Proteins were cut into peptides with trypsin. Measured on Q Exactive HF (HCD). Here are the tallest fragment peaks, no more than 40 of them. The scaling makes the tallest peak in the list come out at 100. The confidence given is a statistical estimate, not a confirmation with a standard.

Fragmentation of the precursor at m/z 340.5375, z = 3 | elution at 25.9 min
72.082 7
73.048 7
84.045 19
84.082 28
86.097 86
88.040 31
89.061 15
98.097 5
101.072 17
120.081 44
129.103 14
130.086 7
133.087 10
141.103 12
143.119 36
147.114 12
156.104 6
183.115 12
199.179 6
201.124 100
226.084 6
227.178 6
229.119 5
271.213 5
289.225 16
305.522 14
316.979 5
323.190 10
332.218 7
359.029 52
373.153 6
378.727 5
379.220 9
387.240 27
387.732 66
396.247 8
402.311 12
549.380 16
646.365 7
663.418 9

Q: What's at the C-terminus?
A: Lysine (K).

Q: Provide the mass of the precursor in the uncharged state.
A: With 1.00728 as the proton mass, (m/z − 1.00728) × 3 = 1018.591 Da.

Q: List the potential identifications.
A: DLQNFLK(me)K - good

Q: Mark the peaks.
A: {"a2": 201.124, "imm(L/I)": 86.097, "y6-NH3 2+": 387.732, "imm(F)": 120.081, "a1": 88.040, "imm(K-NH3)": 84.082, "imm(Q-NH3)": 84.045, "imm(Q)": 101.072, "y4": 549.380, "y2": 289.225, "y1-H2O": 129.103, "y3": 402.311, "y1": 147.114, "y5": 663.418, "y6 2+": 396.247, "y1-NH3": 130.086, "y5 2+": 332.218, "y2-H2O": 271.213, "b2": 229.119}

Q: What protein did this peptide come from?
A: Protein S100-A9 (S100A9, P06702), residues 44 to 51.

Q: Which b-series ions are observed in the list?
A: b2.